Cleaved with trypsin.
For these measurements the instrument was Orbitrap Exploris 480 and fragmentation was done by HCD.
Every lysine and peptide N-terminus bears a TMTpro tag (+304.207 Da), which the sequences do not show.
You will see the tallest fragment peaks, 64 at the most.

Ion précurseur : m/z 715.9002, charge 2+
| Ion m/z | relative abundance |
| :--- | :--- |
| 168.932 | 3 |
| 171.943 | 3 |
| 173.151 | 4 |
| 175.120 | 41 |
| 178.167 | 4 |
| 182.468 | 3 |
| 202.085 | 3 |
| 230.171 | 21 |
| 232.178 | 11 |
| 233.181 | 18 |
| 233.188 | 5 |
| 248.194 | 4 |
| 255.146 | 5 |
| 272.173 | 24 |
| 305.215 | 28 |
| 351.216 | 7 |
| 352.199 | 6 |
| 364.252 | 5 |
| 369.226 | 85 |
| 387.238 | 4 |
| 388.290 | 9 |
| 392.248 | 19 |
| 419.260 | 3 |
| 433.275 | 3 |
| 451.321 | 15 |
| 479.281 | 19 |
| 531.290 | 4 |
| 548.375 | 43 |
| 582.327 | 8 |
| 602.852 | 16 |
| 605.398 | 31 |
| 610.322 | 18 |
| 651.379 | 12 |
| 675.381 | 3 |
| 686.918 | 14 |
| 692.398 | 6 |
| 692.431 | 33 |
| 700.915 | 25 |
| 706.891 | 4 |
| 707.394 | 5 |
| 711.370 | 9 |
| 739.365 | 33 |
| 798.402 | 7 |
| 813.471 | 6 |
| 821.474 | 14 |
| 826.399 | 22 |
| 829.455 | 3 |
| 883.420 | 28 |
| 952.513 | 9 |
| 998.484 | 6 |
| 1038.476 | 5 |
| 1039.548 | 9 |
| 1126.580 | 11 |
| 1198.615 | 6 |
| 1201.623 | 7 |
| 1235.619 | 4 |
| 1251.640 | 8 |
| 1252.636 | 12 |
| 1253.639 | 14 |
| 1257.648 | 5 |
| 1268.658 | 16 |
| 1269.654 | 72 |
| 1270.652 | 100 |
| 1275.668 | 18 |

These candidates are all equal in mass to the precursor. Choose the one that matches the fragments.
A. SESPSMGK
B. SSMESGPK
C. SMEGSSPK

B fits best. The b and y ions that match come to 3 for A, 13 for B and 5 for C.

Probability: 99%
Peak labels: {"intact tag": 305.215, "a1": 364.252, "b1": 392.248, "y1": 451.321, "b2": 479.281, "y2": 548.375, "a3": 582.327, "y3": 605.398, "b3": 610.322, "y4": 692.431, "prec-18^2": 706.891, "prec-18^2+i": 707.394, "a4": 711.370, "b4": 739.365, "a5": 798.402, "y5": 821.474, "b5": 826.399, "b6": 883.420, "y6": 952.513, "y7": 1039.548}